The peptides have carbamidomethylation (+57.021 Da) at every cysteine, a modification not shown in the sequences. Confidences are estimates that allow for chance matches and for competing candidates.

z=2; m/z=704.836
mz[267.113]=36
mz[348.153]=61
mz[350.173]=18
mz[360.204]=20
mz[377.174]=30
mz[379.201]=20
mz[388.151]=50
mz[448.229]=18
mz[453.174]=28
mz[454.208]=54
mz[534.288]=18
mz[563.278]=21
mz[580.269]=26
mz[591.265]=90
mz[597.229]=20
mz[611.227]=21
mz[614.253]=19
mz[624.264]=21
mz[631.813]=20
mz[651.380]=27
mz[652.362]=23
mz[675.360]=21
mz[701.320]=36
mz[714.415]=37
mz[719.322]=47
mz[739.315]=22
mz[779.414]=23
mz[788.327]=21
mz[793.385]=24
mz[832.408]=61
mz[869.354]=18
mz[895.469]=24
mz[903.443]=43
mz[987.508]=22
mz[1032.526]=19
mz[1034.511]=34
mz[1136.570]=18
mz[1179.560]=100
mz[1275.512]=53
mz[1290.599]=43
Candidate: TQFEAIQHCFK
Match confidence: 99%
Modified residues: only the fixed ones
Monoisotopic mass: 1407.6605 Da
Intensity explained: 37%
Cleavages seen: 7 of 10
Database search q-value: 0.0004
Source protein: Myosin-IIIb (Myo3b, Q1EG27)
Organism: Mus musculus
Marked peaks: FEA internal (348.153); b3 (377.174); y3 (454.208); y4 (591.265); y5 (719.322); y6 (832.408); y7 (903.443); y9 (1179.560)

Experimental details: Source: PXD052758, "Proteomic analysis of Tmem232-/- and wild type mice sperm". The sample was prepared from Mus musculus. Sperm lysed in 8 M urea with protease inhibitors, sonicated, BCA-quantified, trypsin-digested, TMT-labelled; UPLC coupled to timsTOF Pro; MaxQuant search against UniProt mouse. Conditions of this sample: material: sperm from caudal epididymis; time: 8 weeks old; multiplexed genotypes: Tmem232 knockout and wild type. Digestion: trypsin. Instrument for these spectra: timsTOF Pro. Processing: isotope clusters collapsed and converted to charge 1; other peaks left as measured.